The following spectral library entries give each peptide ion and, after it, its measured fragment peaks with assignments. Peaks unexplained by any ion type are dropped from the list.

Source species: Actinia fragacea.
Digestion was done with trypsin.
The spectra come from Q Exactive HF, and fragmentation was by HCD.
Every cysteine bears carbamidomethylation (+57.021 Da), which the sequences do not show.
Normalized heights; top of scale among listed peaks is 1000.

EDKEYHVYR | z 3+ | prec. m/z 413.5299
```text
MZ 110.071 INT 1000 immonium H
MZ 437.248 INT 930 y3
MZ 407.525 INT 710 prec-H2O(3+)
MZ 136.075 INT 577 immonium Y
MZ 338.180 INT 536 y2
MZ 175.118 INT 438 y1
MZ 287.657 INT 419 y4(2+)
MZ 484.201 INT 256 b4-H2O
MZ 574.305 INT 240 y4
MZ 102.055 INT 236 a1
MZ 369.188 INT 192 y5(2+)
MZ 217.081 INT 145 a2
MZ 424.704 INT 135 y6-H2O(2+)
MZ 737.367 INT 135 y5
MZ 647.262 INT 125 b5-H2O
MZ 245.076 INT 113 b2
MZ 784.320 INT 109 b6-H2O
MZ 866.410 INT 104 y6
MZ 321.154 INT 95 y2-NH3
MZ 392.664 INT 93 b6-H2O(2+)
MZ 497.754 INT 92 y7(2+)
MZ 433.709 INT 85 y6(2+)
MZ 227.065 INT 81 b2-H2O
MZ 370.514 INT 56 y8(3+)
```
Estimated confidence: 99%

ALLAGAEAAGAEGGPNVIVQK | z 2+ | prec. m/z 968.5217
```text
MZ 1168.626 INT 1000 y12
MZ 1239.665 INT 645 y13
MZ 911.527 INT 561 y9
MZ 298.211 INT 462 b3
MZ 374.238 INT 416 y3
MZ 1310.699 INT 372 y14
MZ 1040.565 INT 362 y10
MZ 487.321 INT 343 y4
MZ 697.382 INT 329 b8
MZ 185.128 INT 319 b2
MZ 626.345 INT 283 b7
MZ 275.170 INT 274 y2
MZ 1568.801 INT 273 y17 13C
MZ 497.306 INT 269 b6
MZ 1567.797 INT 244 y17
MZ 1439.750 INT 237 y15
MZ 797.487 INT 235 y7
MZ 258.143 INT 221 y2-NH3
MZ 1111.597 INT 213 y11
MZ 329.144 INT 188 int(AGAE)
MZ 854.496 INT 171 y8
MZ 313.185 INT 158 int(LAGA)
MZ 147.112 INT 148 y1
MZ 768.420 INT 141 b9
MZ 426.268 INT 135 b5
MZ 469.311 INT 125 y4-H2O
MZ 242.149 INT 124 int(LAG)
MZ 157.133 INT 116 a2
MZ 369.248 INT 112 b4
MZ 129.065 INT 111 int(AG)
MZ 271.138 INT 110 int(AAGA)
MZ 825.444 INT 109 b10
MZ 257.159 INT 104 y2-H2O
MZ 356.228 INT 102 y3-H2O
MZ 272.121 INT 98 int(AEA)
MZ 200.102 INT 98 int(AGA)
MZ 398.275 INT 94 a5
MZ 598.352 INT 83 a7
MZ 1510.767 INT 80 y16
MZ 1293.668 INT 80 y14-NH3
MZ 608.337 INT 79 b7-H2O
MZ 586.387 INT 73 y5
MZ 327.202 INT 72 int(NVI)
MZ 523.322 INT 71 int(PNVIV)
MZ 129.102 INT 71 y1-H2O
MZ 228.133 INT 66 int(VQ)
MZ 212.103 INT 64 int(PN)
MZ 679.374 INT 58 b8-H2O
```
Estimated confidence: 99%

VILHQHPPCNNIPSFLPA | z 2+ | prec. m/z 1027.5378
```text
MZ 187.108 INT 1000 y2
MZ 712.365 INT 966 b12(2+)
MZ 712.867 INT 966 b12(2+) 13C
MZ 1423.725 INT 788 b12
MZ 655.825 INT 752 b11(2+)
MZ 332.161 INT 476 int(PSF)
MZ 728.420 INT 417 b6
MZ 445.245 INT 377 int(IPSF)
MZ 869.440 INT 301 b15-H2O(2+) 13C
MZ 314.150 INT 289 int(PSF-H2O)
MZ 696.313 INT 247 int(PPCNNI)
MZ 795.902 INT 220 b14-NH3(2+)
MZ 868.936 INT 220 b15-H2O(2+)
MZ 795.403 INT 205 b14-H2O(2+)
MZ 1395.733 INT 183 a12
MZ 1310.639 INT 177 b11
MZ 631.345 INT 174 y6
MZ 877.944 INT 171 b15(2+)
MZ 185.092 INT 148 int(PS)
MZ 700.422 INT 131 a6
MZ 934.479 INT 131 b16(2+)
MZ 1868.963 INT 128 b16 13C
MZ 703.853 INT 124 b12-NH3(2+)
MZ 463.302 INT 119 b4
MZ 804.406 INT 119 b14(2+)
MZ 120.081 INT 117 immonium F
MZ 591.359 INT 117 b5
MZ 300.192 INT 108 y3
MZ 583.228 INT 108 int(PPCNN)
MZ 110.072 INT 100 immonium H
MZ 760.889 INT 96 b13(2+)
MZ 213.160 INT 93 b2
MZ 1867.947 INT 81 b16
MZ 925.975 INT 66 b16-NH3(2+)
MZ 185.165 INT 65 a2
MZ 167.082 INT 63 int(PS-H2O)
MZ 1406.692 INT 57 b12-NH3
MZ 1326.642 INT 57 y12
MZ 435.308 INT 57 a4
MZ 598.803 INT 55 b10(2+)
MZ 183.150 INT 43 int(IP-CO)
MZ 211.144 INT 41 int(IP)
MZ 542.297 INT 38 int(PSFLP)
```
Estimated confidence: 99%

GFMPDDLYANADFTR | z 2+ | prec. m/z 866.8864
```text
MZ 957.441 INT 1000 y8
MZ 1397.632 INT 894 y12
MZ 794.378 INT 797 y7
MZ 328.114 INT 743 int(PDD)
MZ 104.053 INT 731 immonium M
MZ 205.097 INT 446 b2
MZ 177.102 INT 401 a2
MZ 723.341 INT 352 y6
MZ 441.198 INT 307 int(PDDL)
MZ 1070.528 INT 305 y9
MZ 423.235 INT 279 y3
MZ 1185.552 INT 260 y10
MZ 1300.580 INT 260 y11
MZ 699.820 INT 223 y12(2+) 13C
MZ 699.319 INT 202 y12(2+)
MZ 120.081 INT 199 immonium F
MZ 213.087 INT 171 int(PD)
MZ 609.304 INT 147 y5
MZ 175.119 INT 133 y1
MZ 538.261 INT 120 y4
MZ 604.260 INT 94 int(PDDLY)
MZ 136.076 INT 79 immonium Y
MZ 185.092 INT 67 int(PD-CO)
MZ 459.154 INT 67 int(MPDD)
MZ 276.167 INT 62 y2
MZ 765.343 INT 62 y13(2+) 13C
MZ 336.137 INT 45 b3
MZ 645.233 INT 41 b6-H2O
MZ 764.837 INT 40 y13(2+)
MZ 1380.595 INT 33 y12-NH3
```
Estimated confidence: 99%